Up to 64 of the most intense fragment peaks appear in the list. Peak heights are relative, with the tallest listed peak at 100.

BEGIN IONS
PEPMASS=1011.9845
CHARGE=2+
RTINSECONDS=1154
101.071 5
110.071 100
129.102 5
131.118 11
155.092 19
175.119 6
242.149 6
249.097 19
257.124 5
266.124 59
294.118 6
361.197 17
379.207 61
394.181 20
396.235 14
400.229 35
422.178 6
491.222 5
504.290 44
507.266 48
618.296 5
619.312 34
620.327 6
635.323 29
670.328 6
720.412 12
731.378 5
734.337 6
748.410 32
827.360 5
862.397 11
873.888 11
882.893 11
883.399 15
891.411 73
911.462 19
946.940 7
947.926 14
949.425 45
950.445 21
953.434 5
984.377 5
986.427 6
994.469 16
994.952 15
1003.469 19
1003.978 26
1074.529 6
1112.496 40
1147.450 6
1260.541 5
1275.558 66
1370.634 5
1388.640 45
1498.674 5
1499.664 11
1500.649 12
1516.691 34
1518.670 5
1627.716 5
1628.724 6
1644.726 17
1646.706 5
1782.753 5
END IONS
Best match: LQHQQLYYSQDDSNRK, 99%
Modified residues: none | Calculated mass: 2021.9555 Da | Precursor mass error: -0.5 ppm | Protein's organism: Homo sapiens | Measured neutral mass: 2021.954 Da | Residues whose order the peaks leave open: L1-Q2, S13-K16
Peak labels:
mz,ion
101.071,imm Q
110.071,imm H
129.102,y1-H2O+
242.149,b2+
257.124,int(QQ)
266.124,int(QH)
361.197,b3-H2O+
379.207,b3+
394.181,int(QHQ)
400.229,y3-NH3+
504.290,y4+
507.266,b4+
618.296,b5-NH3+
619.312,y5+
635.323,b5+
720.412,a6+
731.378,b6-NH3+
734.337,y6+
748.410,b6+
862.397,y7+
882.893,y14-NH3++
883.399,y14-NH3++ iso1
891.411,y14++
911.462,b7+
946.940,y15-NH3++
949.425,y8+
1003.469,prec-NH3++
1003.978,prec-NH3++ iso1
1074.529,b8+
1112.496,y9+
1275.558,y10+
1370.634,y11-H2O+
1388.640,y11+
1498.674,y12-H2O+
1499.664,y12-NH3+
1516.691,y12+
1627.716,y13-NH3+
1628.724,y13-NH3+ iso1

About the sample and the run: The sample comes from Homo sapiens. Acquired with HCD fragmentation.